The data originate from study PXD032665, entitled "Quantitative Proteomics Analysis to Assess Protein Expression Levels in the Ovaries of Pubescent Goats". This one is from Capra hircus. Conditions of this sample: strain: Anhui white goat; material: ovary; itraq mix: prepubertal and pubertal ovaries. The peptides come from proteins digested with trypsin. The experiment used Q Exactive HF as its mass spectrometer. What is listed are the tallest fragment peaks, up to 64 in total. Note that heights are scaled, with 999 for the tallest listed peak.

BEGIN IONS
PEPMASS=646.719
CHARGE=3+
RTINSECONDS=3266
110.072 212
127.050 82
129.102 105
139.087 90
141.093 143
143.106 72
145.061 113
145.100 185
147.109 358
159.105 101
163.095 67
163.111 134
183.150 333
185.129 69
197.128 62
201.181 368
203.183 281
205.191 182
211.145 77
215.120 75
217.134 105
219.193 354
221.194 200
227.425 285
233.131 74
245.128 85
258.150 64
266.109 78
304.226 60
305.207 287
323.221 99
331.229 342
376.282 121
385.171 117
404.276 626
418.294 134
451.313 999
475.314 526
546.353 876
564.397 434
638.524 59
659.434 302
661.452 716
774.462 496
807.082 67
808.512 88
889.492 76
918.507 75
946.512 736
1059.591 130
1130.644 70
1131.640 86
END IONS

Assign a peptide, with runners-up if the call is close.
1. (itraq8)-VAAIDN(deam)GLAFPLK(itraq8) (0.99)

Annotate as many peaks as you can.
y1 451.313; b3 546.353; b7 946.512; y3 661.452; b1 404.276; b2 475.314; b5 774.462; y2 564.397; y3 2+ 331.229; b4 659.434; b8 1059.591; a1 376.282; FP-CO internal 217.134; y4 808.512; b9 M+1 1131.640; FP internal 245.128; b6 889.492; a7 918.507; b9 1130.644; AI internal 185.129